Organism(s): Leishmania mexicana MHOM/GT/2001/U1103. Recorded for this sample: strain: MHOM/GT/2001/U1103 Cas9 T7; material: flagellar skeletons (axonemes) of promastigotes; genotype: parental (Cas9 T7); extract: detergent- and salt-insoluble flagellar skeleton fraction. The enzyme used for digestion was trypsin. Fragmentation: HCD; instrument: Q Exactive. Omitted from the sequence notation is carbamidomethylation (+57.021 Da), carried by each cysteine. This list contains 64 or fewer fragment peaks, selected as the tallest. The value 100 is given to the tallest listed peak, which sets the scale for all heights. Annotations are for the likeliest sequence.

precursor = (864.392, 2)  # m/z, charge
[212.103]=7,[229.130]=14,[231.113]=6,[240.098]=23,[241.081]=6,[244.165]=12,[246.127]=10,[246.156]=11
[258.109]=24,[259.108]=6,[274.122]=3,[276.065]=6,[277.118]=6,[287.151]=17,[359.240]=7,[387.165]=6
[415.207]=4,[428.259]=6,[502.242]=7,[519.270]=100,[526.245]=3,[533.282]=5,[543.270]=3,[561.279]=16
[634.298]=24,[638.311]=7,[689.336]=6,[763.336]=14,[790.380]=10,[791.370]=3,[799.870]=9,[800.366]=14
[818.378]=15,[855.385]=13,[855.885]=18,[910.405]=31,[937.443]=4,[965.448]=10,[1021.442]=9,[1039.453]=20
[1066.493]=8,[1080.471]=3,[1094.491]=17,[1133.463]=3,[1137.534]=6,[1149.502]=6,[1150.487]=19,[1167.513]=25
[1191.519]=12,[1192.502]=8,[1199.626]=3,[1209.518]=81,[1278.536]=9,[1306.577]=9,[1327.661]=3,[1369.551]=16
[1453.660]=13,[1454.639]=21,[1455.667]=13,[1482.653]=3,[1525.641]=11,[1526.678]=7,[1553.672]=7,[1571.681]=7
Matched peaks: 229.13 y2-NH3; 240.10 b2-H2O; 241.08 b2-NH3; 246.13 int(CI-CO); 246.16 y2; 258.11 b2; 259.11 int(EF-H2O); 274.12 int(CI); 276.07 int(DC); 277.12 int(EF); 359.24 y3; 387.17 b3-H2O; 502.24 y4-NH3; 519.27 y4; 533.28 a4; 543.27 b4-H2O; 561.28 b4; 634.30 y5; 689.34 b5; 763.34 y6; 790.38 a6; 799.87 y12^2+; 800.37 b6-H2O; 818.38 b6; 855.39 precursor-H2O^2+; 855.89 precursor-NH3^2+; 910.41 y7; 965.45 b7; 1021.44 y8-H2O; 1039.45 y8; 1066.49 a8; 1094.49 b8; 1149.50 y9-H2O; 1150.49 y9-NH3; 1167.51 y9; 1192.50 b9-NH3; 1209.52 b9; 1306.58 y10-NH3; 1369.55 b10; 1453.66 y11-NH3; 1553.67 b12
Candidates, best first:
1. EQFRQEFEDCIAR (99%)
Mods: only the fixed ones
Calculated monoisotopic mass: 1726.7733 Da
Protein match: Trichohyalin-plectin-homology domain-containing protein (LMXM_36_4910, E9ATS5)
Neutral mass: 1726.769 Da
Order not fixed by the main ion series: F3-R4